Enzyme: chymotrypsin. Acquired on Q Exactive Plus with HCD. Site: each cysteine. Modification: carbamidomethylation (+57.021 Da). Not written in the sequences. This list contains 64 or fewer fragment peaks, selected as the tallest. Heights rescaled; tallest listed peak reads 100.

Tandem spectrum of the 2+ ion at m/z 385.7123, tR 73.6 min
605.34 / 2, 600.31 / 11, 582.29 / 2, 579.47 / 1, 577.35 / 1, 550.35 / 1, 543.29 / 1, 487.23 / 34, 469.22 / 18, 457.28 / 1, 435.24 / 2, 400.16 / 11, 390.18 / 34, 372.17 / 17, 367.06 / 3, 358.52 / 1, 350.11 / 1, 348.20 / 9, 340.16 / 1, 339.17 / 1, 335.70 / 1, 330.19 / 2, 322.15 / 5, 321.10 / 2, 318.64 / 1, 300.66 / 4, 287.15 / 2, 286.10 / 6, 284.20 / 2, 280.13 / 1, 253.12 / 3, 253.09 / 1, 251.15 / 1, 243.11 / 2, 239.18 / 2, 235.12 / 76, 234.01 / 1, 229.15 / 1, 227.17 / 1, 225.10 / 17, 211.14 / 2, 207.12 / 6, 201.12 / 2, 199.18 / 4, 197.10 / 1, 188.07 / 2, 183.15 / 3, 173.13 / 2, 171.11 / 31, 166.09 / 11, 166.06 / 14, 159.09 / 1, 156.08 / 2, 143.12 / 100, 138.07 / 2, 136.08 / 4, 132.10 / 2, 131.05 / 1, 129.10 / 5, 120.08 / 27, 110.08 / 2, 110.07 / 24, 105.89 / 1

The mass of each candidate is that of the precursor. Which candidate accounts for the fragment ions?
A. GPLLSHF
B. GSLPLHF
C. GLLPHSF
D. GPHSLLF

C = GLLPHSF.

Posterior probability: 0.98
Peaks accounted for: H immonium at 110.07, F immonium at 120.08, a2 at 143.12, y1 at 166.09, b2 at 171.11, int LP-CO at 183.15, int HS-CO at 197.10, int LL-CO at 199.18, int PH-CO at 207.12, int LP at 211.14, int HS at 225.10, int LL at 227.17, int PH at 235.12, y2 at 253.12, b3 at 284.20, y5^2+ at 300.66, int PHS at 322.15, int LPH at 348.20, y3-H2O at 372.17, y3 at 390.18, int LPHS at 435.24, y4-H2O at 469.22, y4 at 487.23, a6 at 577.35, y5 at 600.31, b6 at 605.34